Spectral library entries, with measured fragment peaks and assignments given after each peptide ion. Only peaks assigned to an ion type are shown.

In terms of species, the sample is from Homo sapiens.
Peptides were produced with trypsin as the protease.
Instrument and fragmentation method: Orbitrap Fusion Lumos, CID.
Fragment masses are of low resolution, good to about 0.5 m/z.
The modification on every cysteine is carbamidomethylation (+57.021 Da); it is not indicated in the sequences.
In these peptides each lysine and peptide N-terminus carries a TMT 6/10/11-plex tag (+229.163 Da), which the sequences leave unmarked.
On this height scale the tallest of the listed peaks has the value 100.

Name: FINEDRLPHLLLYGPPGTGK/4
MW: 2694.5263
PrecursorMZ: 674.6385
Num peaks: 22
344.74 3 y5 2+
393.39 53 y6 2+
421.87 14 y7 2+
433.32 14 y2
526.81 28 b11 3+
534.42 6 y3
564.45 32 b12 3+
591.42 7 y4
618.86 13 b13 3+
637.85 55 b14 3+
688.49 30 y5
689.48 3 y5 M+1
721.62 9 b17 3+
755.27 18 b18 3+
767.57 4 y6-H2O
785.50 13 y6
789.64 9 b11 2+
842.58 12 y7
846.16 21 b12 2+
927.72 36 b13 2+
956.27 100 b14 2+
1005.70 5 y8
Match probability: 99%

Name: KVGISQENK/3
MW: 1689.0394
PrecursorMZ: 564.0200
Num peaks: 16
294.28 13 b1 2+
372.32 37 b3 2+
376.33 31 y1
428.86 41 b4 2+
472.39 33 b5 2+ or y2-H2O
490.32 39 y2
527.46 14 b6-H2O 2+
536.45 40 b6 2+
552.21 42 y8 2+
558.32 100 parent-H2O 3+
601.03 60 b7 2+
619.40 36 y3
658.04 27 b8 2+
747.51 15 y4
834.57 39 y5
856.69 9 b4
Match probability: 99%